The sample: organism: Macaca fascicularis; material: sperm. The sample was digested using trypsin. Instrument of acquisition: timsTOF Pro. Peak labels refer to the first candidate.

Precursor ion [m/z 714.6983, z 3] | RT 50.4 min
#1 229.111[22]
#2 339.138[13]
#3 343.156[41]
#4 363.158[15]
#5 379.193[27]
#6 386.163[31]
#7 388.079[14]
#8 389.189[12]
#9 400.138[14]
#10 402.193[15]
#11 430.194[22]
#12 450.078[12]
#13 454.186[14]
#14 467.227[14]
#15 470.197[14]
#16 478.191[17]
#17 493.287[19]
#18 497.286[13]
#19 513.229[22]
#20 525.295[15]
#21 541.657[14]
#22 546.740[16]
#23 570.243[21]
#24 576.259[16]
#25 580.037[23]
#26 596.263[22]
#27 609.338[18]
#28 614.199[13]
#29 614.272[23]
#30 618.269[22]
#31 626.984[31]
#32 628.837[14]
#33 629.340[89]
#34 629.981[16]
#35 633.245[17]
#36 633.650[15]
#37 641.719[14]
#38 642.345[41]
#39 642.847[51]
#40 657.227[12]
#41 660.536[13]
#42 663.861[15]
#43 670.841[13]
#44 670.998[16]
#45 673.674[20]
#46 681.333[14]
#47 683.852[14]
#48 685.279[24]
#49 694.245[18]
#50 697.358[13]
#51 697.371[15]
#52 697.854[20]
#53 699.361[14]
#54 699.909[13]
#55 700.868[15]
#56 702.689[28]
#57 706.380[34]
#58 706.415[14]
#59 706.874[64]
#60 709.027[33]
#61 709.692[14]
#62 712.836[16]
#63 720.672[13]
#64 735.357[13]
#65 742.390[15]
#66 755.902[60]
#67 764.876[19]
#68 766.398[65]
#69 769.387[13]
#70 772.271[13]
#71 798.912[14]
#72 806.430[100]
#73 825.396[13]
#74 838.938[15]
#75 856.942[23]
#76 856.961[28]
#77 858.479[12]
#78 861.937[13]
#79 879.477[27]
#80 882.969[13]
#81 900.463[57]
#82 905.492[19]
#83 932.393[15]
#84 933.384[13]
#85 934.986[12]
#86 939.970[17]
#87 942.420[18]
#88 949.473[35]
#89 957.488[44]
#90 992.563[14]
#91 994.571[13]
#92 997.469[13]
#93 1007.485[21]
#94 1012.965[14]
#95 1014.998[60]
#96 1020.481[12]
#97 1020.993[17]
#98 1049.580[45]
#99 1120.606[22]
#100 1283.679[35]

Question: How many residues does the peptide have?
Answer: Number of residues: 19.

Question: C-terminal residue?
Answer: K (lysine).

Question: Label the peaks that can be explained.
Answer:
379.193,y3
629.340,y5
766.398,y6
879.477,y7
992.563,y8
1049.580,y9
525.295,y9^2+
1120.606,y10
1283.679,y11
642.345,y11^2+
706.380,y12^2+
755.902,y13^2+
806.430,y14^2+
856.961,y15^2+
900.463,y16^2+
957.488,y17^2+
1014.998,y18^2+
343.156,b3
430.194,b4
697.371,y12-H2O^2+
697.854,y12-NH3^2+
513.229,b5-H2O
614.272,b6-H2O
402.193,a4
709.027,precursor-NH3^3+
642.847,y11^2+ isotope

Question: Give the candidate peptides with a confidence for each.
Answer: LDNSTTVQYAGLLHHLTMK
Conf.: 0.99

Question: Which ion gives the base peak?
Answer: Assignment for m/z 806.430: y14^2+, i.e. the last 14 residues (TVQYAGLLHHLTMK), charge 2+.

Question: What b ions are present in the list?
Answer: b3 and b4.